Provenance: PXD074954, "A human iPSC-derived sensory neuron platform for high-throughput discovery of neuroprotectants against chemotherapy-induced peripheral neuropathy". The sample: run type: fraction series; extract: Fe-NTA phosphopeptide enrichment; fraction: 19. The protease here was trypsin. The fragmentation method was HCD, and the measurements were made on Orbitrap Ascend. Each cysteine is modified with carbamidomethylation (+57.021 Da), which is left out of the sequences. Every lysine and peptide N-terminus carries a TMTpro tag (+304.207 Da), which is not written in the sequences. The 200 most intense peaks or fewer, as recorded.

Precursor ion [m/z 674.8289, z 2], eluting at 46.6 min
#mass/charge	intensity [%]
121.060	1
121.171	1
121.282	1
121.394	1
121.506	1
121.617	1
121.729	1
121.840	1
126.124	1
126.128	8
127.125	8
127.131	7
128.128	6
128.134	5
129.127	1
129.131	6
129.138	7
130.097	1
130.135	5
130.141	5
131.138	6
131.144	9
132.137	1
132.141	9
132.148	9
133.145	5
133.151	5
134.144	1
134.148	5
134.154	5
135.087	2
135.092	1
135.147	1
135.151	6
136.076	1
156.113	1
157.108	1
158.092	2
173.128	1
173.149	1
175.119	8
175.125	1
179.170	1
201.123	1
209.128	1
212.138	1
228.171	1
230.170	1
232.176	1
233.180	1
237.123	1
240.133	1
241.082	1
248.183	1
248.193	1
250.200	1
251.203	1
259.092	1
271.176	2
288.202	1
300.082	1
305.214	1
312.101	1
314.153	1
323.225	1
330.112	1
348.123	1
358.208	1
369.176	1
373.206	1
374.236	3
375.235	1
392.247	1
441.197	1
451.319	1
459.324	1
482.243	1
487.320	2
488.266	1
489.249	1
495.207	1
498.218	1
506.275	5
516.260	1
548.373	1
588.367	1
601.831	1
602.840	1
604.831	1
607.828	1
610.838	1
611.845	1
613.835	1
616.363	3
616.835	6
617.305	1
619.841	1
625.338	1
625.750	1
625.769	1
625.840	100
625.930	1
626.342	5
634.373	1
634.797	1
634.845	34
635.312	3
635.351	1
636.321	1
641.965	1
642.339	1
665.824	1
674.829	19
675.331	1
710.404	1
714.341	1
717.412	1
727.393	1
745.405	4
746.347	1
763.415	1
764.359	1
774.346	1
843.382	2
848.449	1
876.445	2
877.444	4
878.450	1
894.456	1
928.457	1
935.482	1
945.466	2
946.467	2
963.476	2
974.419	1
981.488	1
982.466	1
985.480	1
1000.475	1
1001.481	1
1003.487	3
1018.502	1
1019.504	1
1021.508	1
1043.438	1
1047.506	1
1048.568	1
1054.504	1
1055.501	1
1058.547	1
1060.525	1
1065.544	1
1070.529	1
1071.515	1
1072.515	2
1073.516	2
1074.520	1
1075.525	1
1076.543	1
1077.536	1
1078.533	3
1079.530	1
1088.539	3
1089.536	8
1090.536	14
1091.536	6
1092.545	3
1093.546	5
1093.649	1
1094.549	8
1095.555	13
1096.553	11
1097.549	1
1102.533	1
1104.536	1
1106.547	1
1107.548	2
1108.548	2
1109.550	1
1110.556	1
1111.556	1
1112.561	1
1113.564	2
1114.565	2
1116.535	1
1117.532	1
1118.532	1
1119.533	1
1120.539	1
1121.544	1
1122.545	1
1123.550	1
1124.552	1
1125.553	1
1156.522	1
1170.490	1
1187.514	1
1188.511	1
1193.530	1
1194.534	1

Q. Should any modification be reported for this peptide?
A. Yes, this peptide has phosphorylation on S1.

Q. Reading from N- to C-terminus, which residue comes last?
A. Arginine [R].

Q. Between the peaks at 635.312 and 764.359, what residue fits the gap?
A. The gap comes to 129.047. The residue that fits is glutamate (E), residue mass 129.043.

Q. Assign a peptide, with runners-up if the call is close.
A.
  S[+79.9663]LEEMSLR	confident, 99%

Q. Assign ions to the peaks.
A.
126.124,reporter ion
126.128,reporter ion
127.125,reporter ion
127.131,reporter ion
128.128,reporter ion
128.134,reporter ion
129.127,reporter ion
129.131,reporter ion
129.138,reporter ion
130.135,reporter ion
130.141,reporter ion
131.138,reporter ion
131.144,reporter ion
132.137,reporter ion
132.141,reporter ion
132.148,reporter ion
133.145,reporter ion
133.151,reporter ion
134.144,reporter ion
134.148,reporter ion
134.154,reporter ion
135.147,reporter ion
135.151,reporter ion
157.108,y1-H2O
158.092,y1-NH3
173.128,int. SL-CO
175.119,y1
201.123,int. SL
241.082,int. EE-H2O
259.092,int. EE
271.176,y2-NH3
288.202,y2
305.214,intact tag
330.112,int. EMS-H2O
348.123,int. EMS
358.208,y3-NH3
487.320,b2-H3PO4
488.266,y4-H2O
489.249,y4-NH3
506.275,y4
616.363,b3-H3PO4
617.305,y5-H2O
625.840,p-H3PO4 2+
626.342,p-H3PO4 2+ isotope
635.312,y5
636.321,y5 isotope
665.824,p-H2O 2+
674.829,p 2+
675.331,p 2+ isotope
714.341,b3
745.405,b4-H3PO4
746.347,y6-H2O
764.359,y6
843.382,b4
876.445,b5-H3PO4
877.444,y7
878.450,y7 isotope
963.476,b6-H3PO4
974.419,b5
1043.438,b6-H2O
1156.522,b7-H2O

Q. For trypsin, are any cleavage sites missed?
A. No site was missed.

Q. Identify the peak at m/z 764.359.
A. The peak at m/z 764.359 is assigned to y6, which represents the last 6 residues (EEMSLR), charge 1+.

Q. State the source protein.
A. Unconventional myosin-XVIIIa (MYO18A, Q92614), residues 35 to 42.